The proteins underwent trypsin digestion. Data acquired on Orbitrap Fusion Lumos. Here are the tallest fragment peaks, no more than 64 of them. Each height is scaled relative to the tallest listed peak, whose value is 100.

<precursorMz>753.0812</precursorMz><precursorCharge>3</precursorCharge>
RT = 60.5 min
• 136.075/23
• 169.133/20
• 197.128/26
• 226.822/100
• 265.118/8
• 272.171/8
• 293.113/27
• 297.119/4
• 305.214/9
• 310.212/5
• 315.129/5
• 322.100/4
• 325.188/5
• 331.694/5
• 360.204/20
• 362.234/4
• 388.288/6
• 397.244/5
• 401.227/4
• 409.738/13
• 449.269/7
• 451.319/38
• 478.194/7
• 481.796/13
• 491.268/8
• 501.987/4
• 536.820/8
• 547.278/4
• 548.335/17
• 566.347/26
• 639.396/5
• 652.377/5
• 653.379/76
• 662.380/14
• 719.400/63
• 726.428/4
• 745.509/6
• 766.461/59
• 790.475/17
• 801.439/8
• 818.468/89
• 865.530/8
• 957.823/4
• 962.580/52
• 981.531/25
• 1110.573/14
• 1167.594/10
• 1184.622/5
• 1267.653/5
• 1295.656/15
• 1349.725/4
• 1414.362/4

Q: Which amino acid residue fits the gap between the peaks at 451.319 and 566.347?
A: The step is 115.028; aspartate (D) has residue mass 115.027 and matches it.

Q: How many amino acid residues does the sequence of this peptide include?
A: Peptide length = 16 residues.

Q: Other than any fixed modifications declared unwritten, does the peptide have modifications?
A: Yes. Modification(s): a TMTpro tag on the N-terminus and a TMTpro tag on K16.

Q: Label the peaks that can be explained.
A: 818.468: b6, 653.379: y3, 719.400: b5, 766.461: y4, 962.580: y6, 451.319: y1, 293.113: int YE, 566.347: y2, 197.128: int PV, 981.531: b7, 136.075: immonium Y, 169.133: int PV-CO, 548.335: b3, 790.475: a6, 1295.656: b10, 662.380: b4, 1110.573: b8, 481.796: y6²⁺, 1167.594: b9, 305.214: cleaved tag, 265.118: int YE-CO, 865.530: y5, 801.439: b6-NH3, 536.820: y7-H2O²⁺, 449.269: b2, 478.194: int YEGQ, 1267.653: a10, 315.129: int EGQ, 325.188: int QPV, 310.212: int PVI, 397.244: int PVIS, 297.119: int EGQ-H2O, 362.234: b1

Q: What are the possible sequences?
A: [TMTpro]-GSVNGVYEGQPVISDK[TMTpro] (99%)

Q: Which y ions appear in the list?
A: y1, y2, y3, y4, y5 and y6.

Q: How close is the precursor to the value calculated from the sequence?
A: Error -1.3 ppm vs. calculated m/z 753.0822.